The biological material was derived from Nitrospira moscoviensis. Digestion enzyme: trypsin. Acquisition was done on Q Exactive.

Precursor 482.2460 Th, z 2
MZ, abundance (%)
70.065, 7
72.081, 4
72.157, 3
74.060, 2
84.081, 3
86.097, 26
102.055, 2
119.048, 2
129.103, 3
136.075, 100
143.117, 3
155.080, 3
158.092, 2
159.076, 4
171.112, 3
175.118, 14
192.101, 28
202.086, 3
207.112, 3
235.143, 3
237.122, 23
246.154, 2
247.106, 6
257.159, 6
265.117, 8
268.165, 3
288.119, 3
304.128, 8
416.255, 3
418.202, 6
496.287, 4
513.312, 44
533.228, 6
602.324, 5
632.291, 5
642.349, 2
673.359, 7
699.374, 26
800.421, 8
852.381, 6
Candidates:
1. YTGEPGIAR (confidence 0.99)
Molecular formula: C42H66N12O14
Theoretical neutral mass: 962.4821 Da
Share of listed intensity explained: 78%
Backbone bonds with an ion: 7 of 8
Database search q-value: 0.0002
Protein match: Protein TolB (tolB, A0A0K2GGW8)
Observed mass: 962.477 Da
Order not shown by the fragments: G6-I7
Marked peaks:
Imm-P	70.07
Imm-T	74.06
Imm-L/I	86.10
Imm-E	102.06
Imm-Y	136.08
internal-GI-CO	143.12
internal-PG	155.08
y1-NH3	158.09
internal-TG	159.08
internal-GI	171.11
y1	175.12
a2	237.12
y2	246.15
b2-H2O	247.11
y5++	257.16
b2	265.12
internal-PGI	268.17
internal-TGE	288.12
b3-H2O	304.13
y4	416.26
y5-NH3	496.29
y5	513.31
y6	642.35
y7	699.37
y8	800.42